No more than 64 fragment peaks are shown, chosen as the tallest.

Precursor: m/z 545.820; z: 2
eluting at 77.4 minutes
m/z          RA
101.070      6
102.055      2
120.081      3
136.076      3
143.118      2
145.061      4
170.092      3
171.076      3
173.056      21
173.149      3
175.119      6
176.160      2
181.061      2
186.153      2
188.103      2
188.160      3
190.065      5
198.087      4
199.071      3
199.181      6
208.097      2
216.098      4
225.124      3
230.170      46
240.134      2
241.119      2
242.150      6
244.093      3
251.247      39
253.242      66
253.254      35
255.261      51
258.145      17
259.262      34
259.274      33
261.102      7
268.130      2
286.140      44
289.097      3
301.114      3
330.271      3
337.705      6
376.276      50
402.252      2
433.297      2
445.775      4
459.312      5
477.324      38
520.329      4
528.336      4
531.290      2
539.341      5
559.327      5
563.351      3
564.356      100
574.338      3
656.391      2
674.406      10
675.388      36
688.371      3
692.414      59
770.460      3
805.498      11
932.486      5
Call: DGLIQSTK[TMT6plex], probability 0.99
PTMs: a TMT 6/10/11-plex tag on K8; Calculated monoisotopic mass: 1089.6233 Da; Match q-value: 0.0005; Protein: Uncharacterized protein (MGAL_10B015329, A0A8B6FEK6); Organism: Mytilus galloprovincialis; Precursor neutral mass: 1089.625 Da; Residues the ladder does not order: D1-G2
Annotated peaks: y1 = 376.276, y2 = 477.324, y3 = 564.356, y4 = 692.414, y5 = 805.498, b2 = 173.056, b3 = 286.140, y2-H2O = 459.312, y4-H2O = 674.406, y4-NH3 = 675.388, y4-H2O++ = 337.705, b3-H2O = 268.130, a2 = 145.061, a3 = 258.145, QS-CO internal = 188.103, QS-H2O internal = 198.087, QS internal = 216.098, IQ internal = 242.150, immonium Q = 101.070, intact tag = 230.170

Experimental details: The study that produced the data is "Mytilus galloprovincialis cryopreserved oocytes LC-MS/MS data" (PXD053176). This sample is of Mytilus galloprovincialis origin. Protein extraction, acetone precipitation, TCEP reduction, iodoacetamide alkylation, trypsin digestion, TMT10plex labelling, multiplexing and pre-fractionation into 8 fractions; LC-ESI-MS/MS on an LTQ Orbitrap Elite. Recorded for this sample: material: oocytes; multiplexed conditions: seawater control, DMSO 1.5 M, ethylene glycol 1.5 M, each cryoprotectant with flash freezing or monitored slow freezing; fraction: 2. The digestion used trypsin. Measured on LTQ Orbitrap Elite.